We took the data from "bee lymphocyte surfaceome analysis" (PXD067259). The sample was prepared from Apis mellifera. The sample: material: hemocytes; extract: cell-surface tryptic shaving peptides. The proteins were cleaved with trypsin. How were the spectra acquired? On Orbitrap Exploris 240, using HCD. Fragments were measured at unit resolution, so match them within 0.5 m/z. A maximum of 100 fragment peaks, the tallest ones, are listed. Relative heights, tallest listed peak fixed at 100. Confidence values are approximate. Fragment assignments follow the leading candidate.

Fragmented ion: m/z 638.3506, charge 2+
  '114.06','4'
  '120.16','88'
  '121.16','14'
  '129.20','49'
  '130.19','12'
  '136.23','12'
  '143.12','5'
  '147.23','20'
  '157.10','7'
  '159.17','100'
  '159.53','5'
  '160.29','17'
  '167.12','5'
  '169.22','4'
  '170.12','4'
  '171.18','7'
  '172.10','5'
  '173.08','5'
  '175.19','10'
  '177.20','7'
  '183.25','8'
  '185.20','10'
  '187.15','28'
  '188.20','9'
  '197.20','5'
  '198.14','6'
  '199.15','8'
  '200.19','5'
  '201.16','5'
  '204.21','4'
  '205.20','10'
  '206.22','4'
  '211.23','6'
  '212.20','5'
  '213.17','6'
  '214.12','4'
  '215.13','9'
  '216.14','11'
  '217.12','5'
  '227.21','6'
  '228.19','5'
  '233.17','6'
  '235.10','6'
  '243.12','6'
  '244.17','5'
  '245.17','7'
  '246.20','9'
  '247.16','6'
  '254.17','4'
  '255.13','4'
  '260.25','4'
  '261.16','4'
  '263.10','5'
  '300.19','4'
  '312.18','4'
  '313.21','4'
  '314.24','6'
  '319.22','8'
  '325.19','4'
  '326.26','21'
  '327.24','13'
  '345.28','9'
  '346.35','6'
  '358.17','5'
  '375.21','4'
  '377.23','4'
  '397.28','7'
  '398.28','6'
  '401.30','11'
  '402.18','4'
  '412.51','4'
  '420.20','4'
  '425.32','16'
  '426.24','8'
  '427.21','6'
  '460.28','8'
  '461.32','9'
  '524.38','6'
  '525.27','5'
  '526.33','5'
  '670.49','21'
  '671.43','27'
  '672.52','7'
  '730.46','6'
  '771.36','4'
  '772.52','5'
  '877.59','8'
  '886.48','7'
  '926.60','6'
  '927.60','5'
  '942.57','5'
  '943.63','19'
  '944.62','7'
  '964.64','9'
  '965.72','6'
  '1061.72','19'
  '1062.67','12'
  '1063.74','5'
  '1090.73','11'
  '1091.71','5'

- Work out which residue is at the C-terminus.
  Lysine (K).

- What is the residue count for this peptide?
  Residues: 12.

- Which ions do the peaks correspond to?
  147.23 [y1 +K] | 246.20 [y2 +V] | 345.28 [y3 +V] | 460.28 [y4 +D] | 670.49 [y6 +PI] | 942.57 [y9 +GNT] | 187.15 [b2 +SV] | 129.20 [y1-18] | 169.22 [b2-18] | 159.17 [a2] | 120.16 [imm(F)]

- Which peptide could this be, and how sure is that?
  SVFGNTPIDVVK
Probability correct: 0.99